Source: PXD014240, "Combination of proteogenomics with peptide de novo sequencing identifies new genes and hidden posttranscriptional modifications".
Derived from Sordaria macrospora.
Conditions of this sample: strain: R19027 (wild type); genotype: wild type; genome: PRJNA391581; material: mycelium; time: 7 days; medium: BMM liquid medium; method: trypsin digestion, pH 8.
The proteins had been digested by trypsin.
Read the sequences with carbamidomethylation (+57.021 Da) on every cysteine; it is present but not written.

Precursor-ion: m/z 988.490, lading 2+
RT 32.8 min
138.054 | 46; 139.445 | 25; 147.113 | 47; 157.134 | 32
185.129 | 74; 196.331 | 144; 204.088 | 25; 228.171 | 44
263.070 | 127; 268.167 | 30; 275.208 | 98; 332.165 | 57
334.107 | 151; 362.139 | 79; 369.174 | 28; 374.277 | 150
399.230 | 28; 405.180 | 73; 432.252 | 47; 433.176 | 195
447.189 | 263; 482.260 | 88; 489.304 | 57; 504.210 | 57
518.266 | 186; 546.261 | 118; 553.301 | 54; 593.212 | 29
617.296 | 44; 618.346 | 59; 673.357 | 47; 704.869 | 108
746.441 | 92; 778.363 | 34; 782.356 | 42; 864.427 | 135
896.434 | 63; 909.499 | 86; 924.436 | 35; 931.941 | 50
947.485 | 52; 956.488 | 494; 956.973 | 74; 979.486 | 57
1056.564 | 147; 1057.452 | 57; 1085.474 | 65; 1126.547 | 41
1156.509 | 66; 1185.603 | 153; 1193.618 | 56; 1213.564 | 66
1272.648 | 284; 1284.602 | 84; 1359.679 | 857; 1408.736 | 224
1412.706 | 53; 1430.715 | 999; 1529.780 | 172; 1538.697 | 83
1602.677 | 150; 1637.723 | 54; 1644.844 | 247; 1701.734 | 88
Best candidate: IAM[Oxidation]DVASSEFYKEDVKK
Confidence: 99%
Mods: oxidation on M3; Calculated monoisotopic mass: 1974.9608 Da; Intensity explained: 79%; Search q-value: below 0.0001; Organism: Sordaria macrospora; Precursor neutral mass: 1974.965 Da
Fragment matches:
- 1430.72: y12
- 1359.68: y11
- 956.49: prec-CH4SO 2+
- 1272.65: y10
- 447.19: b4
- 1644.84: y14
- 433.18: AM[Oxidation]DV internal
- 518.27: a5
- 1529.78: y13
- 1185.60: y9
- 334.11: AM[Oxidation]D internal
- 374.28: y3
- 1602.68: b14
- 1056.56: y8
- 864.43: y15-CH4SO 2+
- 263.07: M[Oxidation]D internal
- 546.26: b5
- 275.21: y2
- 746.44: y6
- 482.26: b5-CH4SO
- 1701.73: b15
- 909.50: y7
- 1538.70: b14-CH4SO
- 362.14: M[Oxidation]DV internal
- 185.13: b2
- 896.43: y15 2+
- 618.35: y5
- 979.49: prec-H2O 2+
- 332.17: b3
- 489.30: y4
- 553.30: b6-CH4SO
- 1412.71: y12-H2O
- 931.94: y16 2+
- 147.11: y1
- 617.30: b6
- 228.17: VK internal
- 157.13: a2
- 268.17: b3-CH4SO